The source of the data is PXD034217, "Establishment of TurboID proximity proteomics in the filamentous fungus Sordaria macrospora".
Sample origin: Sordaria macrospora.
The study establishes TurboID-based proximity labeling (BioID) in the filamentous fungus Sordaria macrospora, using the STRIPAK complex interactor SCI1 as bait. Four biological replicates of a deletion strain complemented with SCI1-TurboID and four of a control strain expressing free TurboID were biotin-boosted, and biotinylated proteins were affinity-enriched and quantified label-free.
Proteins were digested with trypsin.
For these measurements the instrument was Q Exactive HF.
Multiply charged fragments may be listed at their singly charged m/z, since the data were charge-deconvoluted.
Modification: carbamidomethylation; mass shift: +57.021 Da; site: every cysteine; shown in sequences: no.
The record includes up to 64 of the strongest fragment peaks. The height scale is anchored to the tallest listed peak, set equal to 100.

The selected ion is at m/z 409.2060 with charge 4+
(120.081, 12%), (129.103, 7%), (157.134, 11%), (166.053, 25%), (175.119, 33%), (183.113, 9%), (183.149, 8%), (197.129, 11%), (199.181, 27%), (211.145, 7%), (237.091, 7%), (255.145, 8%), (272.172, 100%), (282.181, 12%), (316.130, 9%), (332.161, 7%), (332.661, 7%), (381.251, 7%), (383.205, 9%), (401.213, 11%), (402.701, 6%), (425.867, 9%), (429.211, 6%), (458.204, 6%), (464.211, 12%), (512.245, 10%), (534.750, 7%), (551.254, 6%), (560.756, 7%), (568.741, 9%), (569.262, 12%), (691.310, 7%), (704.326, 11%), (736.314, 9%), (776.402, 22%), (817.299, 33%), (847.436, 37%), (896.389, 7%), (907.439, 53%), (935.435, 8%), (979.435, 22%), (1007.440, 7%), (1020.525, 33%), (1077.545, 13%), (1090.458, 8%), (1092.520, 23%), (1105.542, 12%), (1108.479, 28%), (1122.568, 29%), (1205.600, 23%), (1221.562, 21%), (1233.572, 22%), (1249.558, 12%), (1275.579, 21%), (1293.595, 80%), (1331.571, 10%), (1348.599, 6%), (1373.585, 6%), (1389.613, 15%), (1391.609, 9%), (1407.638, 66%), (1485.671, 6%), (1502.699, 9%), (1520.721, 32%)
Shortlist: no peptide assigned
Measured neutral mass: 1632.795 Da